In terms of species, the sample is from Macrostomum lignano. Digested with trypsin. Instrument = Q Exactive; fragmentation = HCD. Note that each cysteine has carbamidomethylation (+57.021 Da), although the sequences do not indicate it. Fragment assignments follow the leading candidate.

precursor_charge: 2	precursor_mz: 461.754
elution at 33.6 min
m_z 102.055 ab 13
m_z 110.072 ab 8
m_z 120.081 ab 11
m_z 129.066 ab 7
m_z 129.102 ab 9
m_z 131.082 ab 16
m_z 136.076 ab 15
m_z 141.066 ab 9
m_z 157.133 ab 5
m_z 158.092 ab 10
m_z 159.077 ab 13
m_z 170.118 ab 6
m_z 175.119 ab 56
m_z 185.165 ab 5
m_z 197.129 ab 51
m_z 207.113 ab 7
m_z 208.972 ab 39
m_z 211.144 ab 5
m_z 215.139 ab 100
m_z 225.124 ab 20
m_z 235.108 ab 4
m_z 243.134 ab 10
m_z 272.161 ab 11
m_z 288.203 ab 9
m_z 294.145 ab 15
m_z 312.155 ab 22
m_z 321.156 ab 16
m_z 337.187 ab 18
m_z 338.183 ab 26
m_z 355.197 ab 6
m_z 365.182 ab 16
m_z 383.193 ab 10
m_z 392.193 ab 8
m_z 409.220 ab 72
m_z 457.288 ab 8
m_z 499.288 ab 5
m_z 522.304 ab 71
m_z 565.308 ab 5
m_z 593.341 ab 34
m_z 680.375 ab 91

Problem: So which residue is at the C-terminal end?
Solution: R, arginine.

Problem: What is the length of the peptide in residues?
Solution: 8 amino acid residues.

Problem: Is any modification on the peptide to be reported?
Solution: None to report.

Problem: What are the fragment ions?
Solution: 102.055 a1; 131.082 int(SA-CO); 136.076 imm Y; 141.066 int(SA-H2O); 158.092 y1-NH3; 159.077 int(SA); 175.119 y1; 207.113 int(AY-CO); 215.139 a2; 225.124 b2-H2O; 235.108 int(AY); 243.134 b2; 272.161 int(LSA); 312.155 b3-H2O; 321.156 y2-NH3; 338.183 y2; 383.193 b4-H2O; 392.193 y3-NH3; 409.220 y3; 522.304 y4; 593.341 y5; 680.375 y6

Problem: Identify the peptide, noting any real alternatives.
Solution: ELSALAYR
ID confidence: high

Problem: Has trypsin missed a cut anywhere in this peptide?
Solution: Zero missed sites.

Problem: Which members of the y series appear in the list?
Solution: y1, y2, y3, y4, y5 and y6.